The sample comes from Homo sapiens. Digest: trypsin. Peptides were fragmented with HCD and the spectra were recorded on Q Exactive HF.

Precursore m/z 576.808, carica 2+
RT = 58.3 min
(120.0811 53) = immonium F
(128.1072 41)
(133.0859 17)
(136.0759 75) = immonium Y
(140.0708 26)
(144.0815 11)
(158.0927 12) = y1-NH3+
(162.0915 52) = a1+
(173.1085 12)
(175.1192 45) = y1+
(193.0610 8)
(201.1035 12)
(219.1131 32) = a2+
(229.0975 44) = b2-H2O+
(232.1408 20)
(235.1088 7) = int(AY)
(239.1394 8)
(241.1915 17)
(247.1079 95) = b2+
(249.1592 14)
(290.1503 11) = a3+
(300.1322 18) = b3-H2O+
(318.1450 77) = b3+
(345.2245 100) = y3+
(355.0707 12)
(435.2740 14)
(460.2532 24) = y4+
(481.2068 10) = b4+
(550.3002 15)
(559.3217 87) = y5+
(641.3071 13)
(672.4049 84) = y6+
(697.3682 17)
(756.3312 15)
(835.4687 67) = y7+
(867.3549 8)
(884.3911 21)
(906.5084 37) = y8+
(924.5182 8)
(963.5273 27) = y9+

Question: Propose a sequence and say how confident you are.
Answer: (ac)-FGAYIVDGLR [0.85]; else something unlisted [0.15]

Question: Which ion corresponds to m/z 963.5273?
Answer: The ion observed at m/z 963.5273 is y9+. It represents the last 9 residues (GAYIVDGLR), charge 1+.

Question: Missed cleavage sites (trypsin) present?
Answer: None were missed.

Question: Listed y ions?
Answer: y1, y3, y4, y5, y6, y7, y8 and y9.

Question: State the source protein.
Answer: Acetyl-CoA carboxylase 1 (ACACA, Q13085), residues 2063 to 2072; it is shared, with other genes numbering 1.